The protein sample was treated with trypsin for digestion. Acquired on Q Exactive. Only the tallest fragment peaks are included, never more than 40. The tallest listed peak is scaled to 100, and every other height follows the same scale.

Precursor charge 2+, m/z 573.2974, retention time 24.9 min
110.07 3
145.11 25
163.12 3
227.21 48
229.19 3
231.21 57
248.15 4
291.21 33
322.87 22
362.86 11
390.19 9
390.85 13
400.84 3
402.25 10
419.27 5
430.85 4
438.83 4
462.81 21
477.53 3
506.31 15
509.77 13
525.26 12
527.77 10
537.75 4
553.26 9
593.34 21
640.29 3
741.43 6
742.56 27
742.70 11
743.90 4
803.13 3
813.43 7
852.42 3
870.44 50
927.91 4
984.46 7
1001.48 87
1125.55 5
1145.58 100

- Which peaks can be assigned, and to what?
  * 291.21 = y1
* 419.27 = y2
* 506.31 = y3
* 593.34 = y4
* 813.43 = y6
* 870.44 = y7
* 390.19 = b3
* 553.26 = b4
* 640.29 = b5
* 402.25 = y2-NH3
* 852.42 = y7-H2O
* 248.15 = a1
* 525.26 = a4
* 1145.58 = precursor
* 145.11 = cleaved tag

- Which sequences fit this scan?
  1) [iTRAQ4plex]-MGGYSSQK[iTRAQ4plex] 0.99

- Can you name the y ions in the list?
  y1, y2, y3, y4, y6 and y7.

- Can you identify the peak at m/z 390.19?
  The peak at m/z 390.19 is assigned to b3, which represents the first 3 residues (MGG), charge 1+.